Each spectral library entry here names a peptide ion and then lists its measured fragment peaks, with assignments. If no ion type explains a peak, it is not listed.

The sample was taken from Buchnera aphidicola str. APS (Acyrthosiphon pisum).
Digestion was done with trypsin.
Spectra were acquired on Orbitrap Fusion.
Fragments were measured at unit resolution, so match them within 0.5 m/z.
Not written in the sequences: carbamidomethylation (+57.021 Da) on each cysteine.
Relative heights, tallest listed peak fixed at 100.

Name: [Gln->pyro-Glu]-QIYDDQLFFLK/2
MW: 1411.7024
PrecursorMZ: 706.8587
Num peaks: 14
120.01 23 immonium F
129.10 21 y1-18
130.10 24 y1-17
136.12 100 immonium Y
147.11 37 y1
197.07 45 a2
225.05 29 b2
407.39 45 y3
554.36 25 y4
667.53 29 y5
795.42 26 y6
859.35 25 b7
910.66 22 y7
1025.56 34 y8
Assignment confidence: almost certain, 98%

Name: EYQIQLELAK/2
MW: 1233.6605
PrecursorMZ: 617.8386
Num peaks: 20
129.08 47 y1-18
136.05 92 immonium Y
147.10 56 y1
218.30 38 y2
265.15 84 a2
275.14 52 b2-18
331.29 44 y3
403.16 100 b3-18
421.25 27 b3
460.26 44 y4
516.41 21 b4-18
573.40 56 y5
574.44 22 y5 isotope
701.47 82 y6
702.53 46 y6 isotope
814.61 77 y7
815.63 49 y7 isotope
925.59 27 y8-17
926.53 17 y8-17 isotope
942.68 19 y8
Assignment confidence: almost certain, 99%

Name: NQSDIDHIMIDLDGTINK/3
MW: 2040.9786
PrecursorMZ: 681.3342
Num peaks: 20
129.21 41 y1-18
243.14 59 b2
261.19 42 y2
374.21 17 y3
405.64 23 b7(2+)
445.18 100 b4
475.29 18 y4
532.38 46 y5
540.37 21 b5-18
558.40 21 b5
643.40 19 y17(3+)
647.38 48 y6
760.50 29 y7
857.40 24 y15(2+) or y8-18
875.54 58 y8
876.51 19 y8 isotope
891.74 21 b16(2+) or y16-18(2+)
900.67 89 y16(2+)
988.63 46 y9
1119.60 51 y10
Assignment confidence: almost certain, 99%